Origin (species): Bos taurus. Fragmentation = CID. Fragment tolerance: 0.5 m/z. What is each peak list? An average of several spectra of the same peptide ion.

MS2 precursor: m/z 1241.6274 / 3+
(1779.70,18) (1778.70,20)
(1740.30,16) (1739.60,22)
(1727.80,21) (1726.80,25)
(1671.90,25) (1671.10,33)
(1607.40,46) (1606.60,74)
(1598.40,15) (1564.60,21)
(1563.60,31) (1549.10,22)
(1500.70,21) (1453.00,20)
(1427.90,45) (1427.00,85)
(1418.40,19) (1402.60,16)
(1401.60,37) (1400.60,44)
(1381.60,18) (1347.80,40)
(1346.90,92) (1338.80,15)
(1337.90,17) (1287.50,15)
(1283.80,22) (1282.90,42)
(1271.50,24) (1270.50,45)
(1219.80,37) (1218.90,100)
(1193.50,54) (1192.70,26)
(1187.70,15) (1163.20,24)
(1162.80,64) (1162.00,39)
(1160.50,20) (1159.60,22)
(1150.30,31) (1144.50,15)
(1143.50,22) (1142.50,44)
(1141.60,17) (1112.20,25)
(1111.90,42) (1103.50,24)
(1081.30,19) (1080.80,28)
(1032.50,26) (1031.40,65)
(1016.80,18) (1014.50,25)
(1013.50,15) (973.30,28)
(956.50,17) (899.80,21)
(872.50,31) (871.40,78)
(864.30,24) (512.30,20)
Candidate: FKDLGEEHFKGLVLIAFSQYLQQC[+57.0215]PFDEHVK [99%]
Elemental formula: C173H256N42O48S
Stretches of unproven order: D3-E7, K10-V13, P25-F26, V30-K31
Peak assignments:
b21++: 1218.90
b23++: 1346.90
b24++: 1427.00
y7: 871.40
b27++: 1606.60
y8: 1031.40
y10-NH3 or b11-H2O: 1270.50
y11: 1400.60
b22++: 1282.90
b20++ or y19++: 1162.00
b28++: 1671.10
y7 M+1: 872.50
y12: 1563.60
y29+++: 1150.30
b17++: 973.30
b19++: 1080.80
y8 M+1: 1032.50
y30+++: 1192.70
y18++: 1112.20
b15: 1726.80
b9: 1103.50
b15++: 864.30
b26++: 1549.10
b29++: 1739.60
y9: 1159.60
b16++: 899.80
b13: 1500.70
y12 M+1: 1564.60
b15 M+1: 1727.80
y24++: 1453.00
y4: 512.30
y9 M+1: 1160.50
y14: 1778.70
b18++: 1016.80
y14 M+1: 1779.70
b23-H2O++: 1337.90
b8: 956.50
y10: 1287.50